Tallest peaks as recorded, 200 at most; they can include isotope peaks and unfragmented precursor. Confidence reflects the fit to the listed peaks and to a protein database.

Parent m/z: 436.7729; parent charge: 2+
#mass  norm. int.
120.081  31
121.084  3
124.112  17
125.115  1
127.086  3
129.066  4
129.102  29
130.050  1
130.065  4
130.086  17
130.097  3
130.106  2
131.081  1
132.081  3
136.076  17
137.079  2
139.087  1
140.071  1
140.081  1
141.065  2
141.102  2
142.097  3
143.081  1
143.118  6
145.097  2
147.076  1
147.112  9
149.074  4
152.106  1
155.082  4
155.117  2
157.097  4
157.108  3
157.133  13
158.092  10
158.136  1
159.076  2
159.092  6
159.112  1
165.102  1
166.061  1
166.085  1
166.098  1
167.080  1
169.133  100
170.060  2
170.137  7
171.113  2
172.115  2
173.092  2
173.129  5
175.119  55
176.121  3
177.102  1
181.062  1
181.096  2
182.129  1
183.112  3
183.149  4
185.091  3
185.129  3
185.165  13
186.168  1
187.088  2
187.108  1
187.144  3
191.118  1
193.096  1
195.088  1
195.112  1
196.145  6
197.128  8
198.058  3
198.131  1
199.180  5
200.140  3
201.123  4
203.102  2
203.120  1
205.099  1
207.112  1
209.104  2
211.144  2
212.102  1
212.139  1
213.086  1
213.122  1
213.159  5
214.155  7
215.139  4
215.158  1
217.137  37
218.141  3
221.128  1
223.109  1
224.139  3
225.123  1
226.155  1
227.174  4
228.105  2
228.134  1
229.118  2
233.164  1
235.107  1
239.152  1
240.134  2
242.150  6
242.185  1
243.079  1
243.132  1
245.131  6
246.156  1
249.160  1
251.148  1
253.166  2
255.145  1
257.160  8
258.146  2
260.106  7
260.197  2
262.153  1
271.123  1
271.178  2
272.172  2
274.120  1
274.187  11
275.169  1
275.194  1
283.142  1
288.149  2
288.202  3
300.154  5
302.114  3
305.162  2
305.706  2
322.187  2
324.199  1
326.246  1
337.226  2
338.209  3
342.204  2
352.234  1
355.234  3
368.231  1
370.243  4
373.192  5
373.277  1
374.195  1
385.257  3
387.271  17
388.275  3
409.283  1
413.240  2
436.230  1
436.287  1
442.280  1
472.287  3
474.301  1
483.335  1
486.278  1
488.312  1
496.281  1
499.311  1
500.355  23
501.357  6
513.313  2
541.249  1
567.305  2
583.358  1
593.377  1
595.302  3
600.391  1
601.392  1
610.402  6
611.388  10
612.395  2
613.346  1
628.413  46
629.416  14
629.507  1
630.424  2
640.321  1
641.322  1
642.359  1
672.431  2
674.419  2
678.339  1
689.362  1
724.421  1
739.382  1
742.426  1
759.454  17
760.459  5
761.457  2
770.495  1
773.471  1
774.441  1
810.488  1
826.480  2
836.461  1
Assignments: 175.12 is y1 +R; 274.19 is y2 +V; 387.27 is y3 +L; 500.36 is y4 +I; 628.41 is y5 +Q; 759.45 is y6 +M; 245.13 is b2 +LM; 373.19 is b3 +Q; 486.28 is b4 +I; 157.11 is y1-18; 158.09 is y1-17; 257.16 is y2-17; 370.24 is y3-17; 611.39 is y5-17; 742.43 is y6-17; 217.14 is a2; 326.25 is ILV internal; 355.23 is QIL internal; 176.12 is y1+i; 218.14 is a2+i; 374.20 is b3+i; 388.28 is y3+i; 501.36 is y4+i; 612.40 is y5-17+i; 629.42 is y5+i; 630.42 is y5+2i; 760.46 is y6+i; 761.46 is y6+2i
Match: LMQILVR
Estimated probability: 0.99
Mods: none
Formula: C39H73N11O9S
Mass error: -0.1 ppm
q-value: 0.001
Precursor neutral mass: 871.531 Da

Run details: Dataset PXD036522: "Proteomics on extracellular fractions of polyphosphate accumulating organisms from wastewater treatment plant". The sample: organism: polyphosphate accumulating organism enrichment (Ca. Accumulibacter, Dechloromonas); material: extracellular polymeric substances of enrichment biomass; treatment: 13C-acetate labelling; medium: mineral medium with acetate and yeast extract; setting: anaerobic-aerobic sequencing batch reactor, end of aerobic phase; extract: alkaline EPS extraction (0.1 M NaOH, 80 °C). The peptides come from proteins digested with trypsin. Fragmentation was carried out by HCD, with Q Exactive as the instrument.